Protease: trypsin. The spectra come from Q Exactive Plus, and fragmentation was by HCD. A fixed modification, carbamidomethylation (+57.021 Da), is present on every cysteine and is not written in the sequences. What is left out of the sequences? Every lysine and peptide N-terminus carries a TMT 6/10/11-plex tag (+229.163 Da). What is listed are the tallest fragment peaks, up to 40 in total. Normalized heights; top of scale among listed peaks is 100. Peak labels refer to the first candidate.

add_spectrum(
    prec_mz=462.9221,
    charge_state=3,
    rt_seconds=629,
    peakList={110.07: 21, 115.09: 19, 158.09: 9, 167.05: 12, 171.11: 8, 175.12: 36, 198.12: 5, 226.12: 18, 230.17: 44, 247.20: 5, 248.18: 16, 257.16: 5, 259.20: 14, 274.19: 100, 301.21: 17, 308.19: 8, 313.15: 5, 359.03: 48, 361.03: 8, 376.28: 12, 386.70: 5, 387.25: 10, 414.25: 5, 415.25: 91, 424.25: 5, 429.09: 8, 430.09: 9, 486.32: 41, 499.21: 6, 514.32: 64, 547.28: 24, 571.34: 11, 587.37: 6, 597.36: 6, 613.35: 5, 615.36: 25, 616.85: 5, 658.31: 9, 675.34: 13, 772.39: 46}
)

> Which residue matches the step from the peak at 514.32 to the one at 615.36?
The match is threonine (T): gap 101.04, residue mass 101.05.

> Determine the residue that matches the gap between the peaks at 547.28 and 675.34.
The separation is 128.06, consistent with glutamine (Q) at residue mass 128.06.

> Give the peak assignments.
y1 +R 175.12
y2 +V 274.19
y5 +SAD 547.28
y6 +Q 675.34
y7 +P 772.39
y7^2 386.70
b1 +A 301.21
b2 +N 415.25
b3 +V 514.32
b4 +T 615.36
y1-NH3 158.09
y2-NH3 257.16
y6-NH3 658.31
b4-H2O 597.36
a2 387.25
a3 486.32
a4 587.37
PQ-CO internal 198.12
PQ internal 226.12
PQS internal 313.15
PQSAD internal 499.21
whole tag 230.17

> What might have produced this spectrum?
ANVTPQSADVR
Probability correct: 99%

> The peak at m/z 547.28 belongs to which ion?
m/z 547.28 is y5: the last 5 residues (SADVR), charge 1+.

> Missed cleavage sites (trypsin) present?
No missed sites.

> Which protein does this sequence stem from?
2,3,4,5-tetrahydropyridine-2,6-dicarboxylate N-succinyltransferase (dapD, A0A3T1CE20), residues 17 to 27.